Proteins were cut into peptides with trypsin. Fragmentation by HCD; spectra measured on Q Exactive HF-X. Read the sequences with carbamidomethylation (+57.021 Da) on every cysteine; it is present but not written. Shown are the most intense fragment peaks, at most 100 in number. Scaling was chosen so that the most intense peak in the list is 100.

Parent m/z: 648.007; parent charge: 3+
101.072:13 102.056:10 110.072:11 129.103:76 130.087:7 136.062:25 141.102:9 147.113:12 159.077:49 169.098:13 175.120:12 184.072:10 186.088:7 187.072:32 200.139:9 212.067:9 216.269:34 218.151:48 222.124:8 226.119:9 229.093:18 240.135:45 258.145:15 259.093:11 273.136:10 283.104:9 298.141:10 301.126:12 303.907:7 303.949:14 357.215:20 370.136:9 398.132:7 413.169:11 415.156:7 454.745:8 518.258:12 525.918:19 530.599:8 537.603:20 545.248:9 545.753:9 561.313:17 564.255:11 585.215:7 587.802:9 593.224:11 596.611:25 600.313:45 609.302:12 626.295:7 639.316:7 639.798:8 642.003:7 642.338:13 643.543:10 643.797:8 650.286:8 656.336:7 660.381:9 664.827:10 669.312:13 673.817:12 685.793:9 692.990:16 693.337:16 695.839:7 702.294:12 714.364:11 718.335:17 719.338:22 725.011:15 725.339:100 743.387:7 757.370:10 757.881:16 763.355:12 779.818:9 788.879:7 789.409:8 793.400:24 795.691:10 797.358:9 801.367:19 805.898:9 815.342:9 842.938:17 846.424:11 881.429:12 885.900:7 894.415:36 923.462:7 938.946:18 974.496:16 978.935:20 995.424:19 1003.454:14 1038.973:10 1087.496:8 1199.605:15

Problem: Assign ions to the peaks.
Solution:
m/z 600.31: y11^2
m/z 240.14: b2-H2O
m/z 793.40: y15^2
m/z 357.22: b3
m/z 561.31: y5
m/z 842.94: y16^2
m/z 974.50: y9
m/z 757.88: y14^2
m/z 1199.61: y11
m/z 258.15: b2
m/z 642.34: prec-NH3^3
m/z 101.07: immonium Q
m/z 175.12: y1
m/z 714.36: y13^2
m/z 102.06: a1
m/z 664.83: y12^2
m/z 660.38: y6
m/z 789.41: y7
m/z 642.00: prec-H2O^3
m/z 743.39: b7

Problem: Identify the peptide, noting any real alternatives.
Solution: EKVASVEPQGQEVSGNKR
Estimated confidence: 0.99
Alternative assignments: none

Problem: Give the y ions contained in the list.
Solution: y1, y5, y6, y7, y9, y11, y12, y13, y14, y15 and y16.

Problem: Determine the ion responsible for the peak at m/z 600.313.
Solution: The peak at m/z 600.313 is the ion y11^2, which here means the last 11 residues (PQGQEVSGNKR), charge 2+.

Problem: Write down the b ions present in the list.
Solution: b2, b3 and b7.

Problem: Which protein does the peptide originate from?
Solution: Myomegalin (Pde4dip, Q80YT7), residues 841 to 858.